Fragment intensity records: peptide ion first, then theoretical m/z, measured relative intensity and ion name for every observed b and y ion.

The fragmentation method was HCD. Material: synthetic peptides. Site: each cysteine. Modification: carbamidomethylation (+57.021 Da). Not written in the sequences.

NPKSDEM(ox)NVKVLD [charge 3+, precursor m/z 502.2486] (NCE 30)
134.045, 999 <y1+>
212.103, 60 <b2+>
214.119, 40 <b4++>
247.129, 370 <y2+>
336.153, 60 <b6++>
340.198, 60 <b3+>
409.671, 130 <b7++>
427.230, 70 <b4+>
466.693, 120 <b8++>
474.292, 450 <y4+>
516.227, 80 <b9++>
542.257, 110 <b5+>
573.361, 140 <y5+>
580.274, 120 <b10++>
629.808, 759 <b11++>
671.299, 260 <b6+>
686.350, 120 <b12++>
687.404, 160 <y6+>
695.848, 150 <y12++>
818.335, 120 <b7+>
932.378, 90 <b8+>
1031.446, 210 <b9+>

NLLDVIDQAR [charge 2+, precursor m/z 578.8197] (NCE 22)
175.119, 40 <y1+>
228.134, 859 <b2+>
246.156, 50 <y2+>
341.218, 559 <b3+>
374.215, 70 <y3+>
456.245, 250 <b4+>
465.256, 120 <y8++>
489.242, 310 <y4+>
521.798, 60 <y9++>
555.314, 230 <b5+>
602.326, 549 <y5+>
668.398, 70 <b6+>
701.394, 280 <y6+>
783.425, 10 <b7+>
816.421, 999 <y7+>
911.483, 20 <b8+>
929.505, 939 <y8+>
982.520, 10 <b9+>

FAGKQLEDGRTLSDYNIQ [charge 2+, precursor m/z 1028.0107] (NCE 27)
147.076, 190 <y1+>
219.113, 40 <b2+>
260.160, 180 <y2+>
404.229, 110 <b4+>
532.288, 220 <b5+>
537.267, 90 <y4+>
645.372, 130 <b6+>
759.881, 180 <b14++>
774.414, 110 <b7+>
841.413, 190 <b15++>
889.441, 250 <b8+>
890.447, 80 <y15++>
898.434, 999 <b16++>
918.958, 110 <y16++>
946.463, 150 <b9+>
954.477, 60 <y17++>
954.976, 969 <b17++>
1166.580, 260 <y10+>
1281.607, 160 <y11+>
1316.696, 130 <b12+>
1410.650, 140 <y12+>
1518.755, 230 <b14+>
1523.734, 230 <y13+>
1651.792, 170 <y14+>
1681.818, 60 <b15+>
1795.861, 90 <b16+>

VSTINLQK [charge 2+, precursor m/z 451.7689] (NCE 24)
147.113, 140 <y1+>
187.108, 410 <b2+>
275.171, 50 <y2+>
288.155, 20 <b3+>
308.195, 20 <y5++>
358.719, 100 <y6++>
388.255, 50 <y3+>
402.235, 50 <y7++>
502.298, 280 <y4+>
615.382, 270 <y5+>
628.366, 10 <b6+>
716.430, 999 <y6+>
756.425, 30 <b7+>
803.462, 899 <y7+>